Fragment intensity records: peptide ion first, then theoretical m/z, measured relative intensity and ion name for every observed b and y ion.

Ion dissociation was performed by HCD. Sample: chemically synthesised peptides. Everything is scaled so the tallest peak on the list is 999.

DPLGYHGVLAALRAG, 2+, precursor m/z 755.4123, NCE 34
147.076 10 y2+
213.087 200 b2+
303.178 60 y3+
326.171 110 b3+
383.193 350 b4+
416.262 60 y4+
482.788 509 y10++
487.299 130 y5+
512.267 10 b10++
546.256 120 b5+
558.336 240 y6+
564.320 70 y11++
592.830 240 y12++
649.372 150 y13++
671.420 370 y7+
682.378 20 b13++
683.315 90 b6+
697.899 779 y14++
740.336 50 b7+
770.488 180 y8+
827.510 999 y9+
839.405 40 b8+
952.489 20 b9+
964.569 589 y10+
1023.526 20 b10+
1094.563 20 b11+
1127.632 120 y11+
1184.653 370 y12+
1297.738 70 y13+

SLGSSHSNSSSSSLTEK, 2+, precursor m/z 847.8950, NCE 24
147.113 134 y1+
201.123 60 b2+
258.145 104 b3+
276.155 134 y2+
377.203 343 y3+
490.287 75 y4+
569.268 268 b6+
577.319 104 y5+
632.294 283 y12++
656.300 164 b7+
664.351 75 y6+
675.810 209 y13++
710.321 75 b15++
719.326 164 y14++
747.837 999 y15++
751.383 89 y7+
770.343 75 b8+
774.842 15 b16++
804.379 75 y16++
838.415 119 y8+
857.375 75 b9+
925.447 134 y9+
944.407 30 b10+
1031.439 30 b11+
1039.490 209 y10+
1118.471 30 b12+
1126.522 552 y11+
1205.503 60 b13+
1263.581 179 y12+
1318.587 179 b14+
1350.613 75 y13+
1419.635 104 b15+
1494.667 60 y15+
1548.677 119 b16+

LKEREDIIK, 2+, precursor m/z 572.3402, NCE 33
147.113 979 y1+
242.186 80 b2+
260.197 350 y2+
371.229 30 b3+
373.281 200 y3+
386.203 220 b6++
387.229 30 y6++
442.745 460 b7++
451.751 20 y7++
488.308 30 y4+
499.287 310 b8++
515.798 150 y8++
527.330 30 b4+
617.350 10 y5+
656.373 40 b5+
771.400 799 b6+
773.452 70 y6+
884.484 999 b7+
902.494 150 y7+
997.568 809 b8+
1030.589 30 y8+

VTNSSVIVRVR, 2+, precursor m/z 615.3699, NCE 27
175.119 999 y1+
201.123 370 b2+
274.187 170 y2+
315.166 90 b3+
371.258 80 y6++
402.198 90 b4+
414.774 80 y7++
430.288 110 y3+
458.290 140 y8++
489.230 100 b5+
515.312 669 y9++
529.357 130 y4+
565.836 779 y10++
588.299 150 b6+
642.441 430 y5+
741.509 200 y6+
800.451 80 b8+
828.541 110 y7+
915.573 210 y8+
956.552 160 b9+
1029.616 210 y9+
1055.621 500 b10+

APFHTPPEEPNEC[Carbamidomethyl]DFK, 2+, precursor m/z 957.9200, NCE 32
147.113 70 y1+
169.097 70 b2+
294.181 200 y2+
316.166 40 b3+
409.208 40 y3+
453.224 210 b4+
554.272 380 b5+
569.239 90 y4+
681.288 120 y11++
800.341 50 y13++
909.377 350 y7+
1006.463 70 b9+
1038.420 60 y8+
1167.462 40 y9+
1264.515 200 y10+
1361.568 999 y11+
1462.615 130 y12+

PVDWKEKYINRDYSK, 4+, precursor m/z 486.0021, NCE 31
147.113 500 y1+
197.128 210 b2+
199.108 26 y3++
234.145 105 y2+
312.155 447 b3+
378.190 53 b6++
391.693 26 y6++
396.212 53 y9+++
397.208 184 y3+
448.235 53 y7++
477.258 105 b11+++
515.600 105 b12+++
529.767 315 y8++
543.951 920 y12+++
569.954 105 b13+++
582.293 999 y13+++
593.814 263 y9++
598.965 158 b14+++
615.316 762 y14+++
658.336 421 y10++
722.383 263 y11++
815.423 105 y12++

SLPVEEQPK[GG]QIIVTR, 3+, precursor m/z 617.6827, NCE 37
175.119 370 y1+
201.123 410 b2+
276.167 290 y2+
298.176 60 b3+
375.235 490 y3+
486.303 50 y7++
488.319 999 y4+
534.830 799 y8++
601.403 839 y5+
729.462 829 y6+
825.962 40 y13++
971.600 130 y7+
1068.652 939 y8+
1196.711 120 y9+
1325.754 100 y10+
1454.796 70 y11+

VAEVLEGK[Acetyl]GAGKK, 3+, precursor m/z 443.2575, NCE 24
147.113 30 y1+
171.113 270 b2+
300.155 120 b3+
332.229 20 y3+
344.211 40 y7++
399.224 30 b4+
408.732 40 y8++
460.288 80 y5+
465.274 250 y9++
514.809 260 y10++
579.330 919 y11++
614.848 999 y12++
630.393 10 y6+
687.415 130 y7+
816.457 110 y8+
929.541 90 y9+